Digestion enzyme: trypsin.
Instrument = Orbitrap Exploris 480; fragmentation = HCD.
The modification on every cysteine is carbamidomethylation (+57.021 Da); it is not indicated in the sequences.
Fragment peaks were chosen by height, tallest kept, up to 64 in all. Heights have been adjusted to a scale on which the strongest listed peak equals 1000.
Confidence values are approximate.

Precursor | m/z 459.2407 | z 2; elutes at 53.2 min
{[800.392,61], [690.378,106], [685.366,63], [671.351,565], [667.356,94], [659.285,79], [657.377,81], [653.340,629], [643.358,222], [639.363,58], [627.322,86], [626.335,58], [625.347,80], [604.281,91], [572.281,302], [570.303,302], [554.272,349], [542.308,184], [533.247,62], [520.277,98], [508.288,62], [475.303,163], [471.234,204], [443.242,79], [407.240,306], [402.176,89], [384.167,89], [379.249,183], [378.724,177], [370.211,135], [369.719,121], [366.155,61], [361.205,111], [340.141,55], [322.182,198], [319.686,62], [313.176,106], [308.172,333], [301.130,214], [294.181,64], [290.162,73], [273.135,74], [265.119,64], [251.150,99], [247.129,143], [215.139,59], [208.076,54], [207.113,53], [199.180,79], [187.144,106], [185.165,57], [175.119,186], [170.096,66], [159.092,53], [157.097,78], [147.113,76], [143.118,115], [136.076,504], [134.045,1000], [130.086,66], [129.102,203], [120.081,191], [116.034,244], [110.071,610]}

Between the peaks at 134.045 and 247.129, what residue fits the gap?
Spacing 113.084 -> leucine or isoleucine (L/I), residue mass 113.084.

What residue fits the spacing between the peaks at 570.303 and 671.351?
Gap of 101.048 observed, consistent with residue mass 101.048 for threonine (T).

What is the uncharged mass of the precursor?
916.467 Da, found by subtracting 1.00728 from the m/z and multiplying the difference by 2.

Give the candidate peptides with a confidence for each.
VGLHYTID
Probability correct: 98%

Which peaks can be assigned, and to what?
{"110.07": "H immonium", "116.03": "y1-H2O", "129.10": "a2", "134.05": "y1", "136.08": "Y immonium", "157.10": "b2", "187.14": "int(TI-CO)", "215.14": "int(TI)", "247.13": "y2", "251.15": "int(LH)", "265.12": "int(YT)", "273.14": "int(HY-CO)", "301.13": "int(HY)", "308.17": "int(GLH)", "384.17": "int(HYT-H2O)", "402.18": "int(HYT)", "407.24": "b4", "471.23": "int(GLHY)", "542.31": "a5", "570.30": "b5", "643.36": "a6", "653.34": "b6-H2O", "671.35": "b6", "800.39": "y7-H2O"}

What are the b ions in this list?
b2, b4, b5 and b6.

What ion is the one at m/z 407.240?
The ion b4 accounts for m/z 407.240: the first 4 residues (VGLH), charge 1+.

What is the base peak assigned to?
Identity of m/z 134.045: y1 - the last residue (D), charge 1+.